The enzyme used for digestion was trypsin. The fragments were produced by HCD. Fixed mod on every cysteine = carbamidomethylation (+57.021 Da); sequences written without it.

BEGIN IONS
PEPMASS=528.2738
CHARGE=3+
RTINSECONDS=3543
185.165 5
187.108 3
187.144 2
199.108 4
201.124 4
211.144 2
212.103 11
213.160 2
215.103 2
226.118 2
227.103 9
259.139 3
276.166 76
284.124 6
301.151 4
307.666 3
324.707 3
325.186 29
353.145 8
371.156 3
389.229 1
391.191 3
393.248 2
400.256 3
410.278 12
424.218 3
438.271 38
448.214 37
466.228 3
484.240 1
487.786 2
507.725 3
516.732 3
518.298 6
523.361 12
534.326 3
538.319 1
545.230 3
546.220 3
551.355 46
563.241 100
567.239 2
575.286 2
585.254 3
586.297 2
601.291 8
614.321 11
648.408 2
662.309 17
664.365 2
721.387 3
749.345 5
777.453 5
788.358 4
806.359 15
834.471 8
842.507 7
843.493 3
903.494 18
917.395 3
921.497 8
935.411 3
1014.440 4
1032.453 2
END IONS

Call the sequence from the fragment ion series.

The precursor's neutral mass is 1581.800 Da, given m/z 528.2738 and charge 3+.

The y series is read from the C-terminus and starts from water plus a proton (19.018):
y2 276.166: +257.148 = a gap (could be E + K, or R + T, in either order)
y3 391.191: +115.025 = D
y4 448.214: +57.023 = G
y5 563.241: +115.027 = D
y6 662.309: +99.068 = V
y7 749.345: +87.036 = S
y8 806.359: +57.014 = G
y9 935.411: +129.052 = E
y10 1032.453: +97.042 = P
From the last y ion to the whole peptide (MH+): 550.35 = a gap of unknown composition

b series, reading in from the N-terminus, initial value a proton (1.007):
b2 211.144: +210.137 = a gap (could be L/I + P, in either order)
b3 325.186: +114.042 = N
b4 438.271: +113.085 = L/I
b5 551.355: +113.084 = L/I
b6 648.408: +97.053 = P
b7 777.453: +129.045 = E
b8 834.471: +57.018 = G
b9 921.497: +87.026 = S

Reading, N- to C-terminus: <210.137>NLLPEGSVDGD<257.148> (unresolved stretches are given as masses). Any L could be I.

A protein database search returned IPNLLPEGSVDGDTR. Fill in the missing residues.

- IP: calculated 210.137, observed 210.137
- TR: calculated 257.149, observed 257.148
The whole peptide comes to 1581.800 Da, against 1581.800 measured.

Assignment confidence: 0.95
Interpreted peaks: 276.166 -> y2 | 391.191 -> y3 | 448.214 -> y4 | 563.241 -> y5 | 662.309 -> y6 | 749.345 -> y7 | 806.359 -> y8 | 935.411 -> y9 | 1032.453 -> y10 | 516.732 -> y10^2 | 211.144 -> b2 | 325.186 -> b3 | 438.271 -> b4 | 551.355 -> b5 | 648.408 -> b6 | 777.453 -> b7 | 834.471 -> b8 | 921.497 -> b9 | 259.139 -> y2-17 | 545.230 -> y5-18 | 546.220 -> y5-17 | 788.358 -> y8-18 | 917.395 -> y9-18 | 1014.440 -> y10-18 | 507.725 -> y10-18^2 | 534.326 -> b5-17 | 903.494 -> b9-18 | 410.278 -> a4 | 523.361 -> a5 | 187.108 -> int(SV) | 199.108 -> int(PE-28) | 212.103 -> int(PN) | 215.103 -> int(VD) | 227.103 -> int(PE) | 284.124 -> int(PEG) | 371.156 -> int(PEGS) | 585.254 -> int(PEGSVD) | 664.365 -> int(PNLLPE)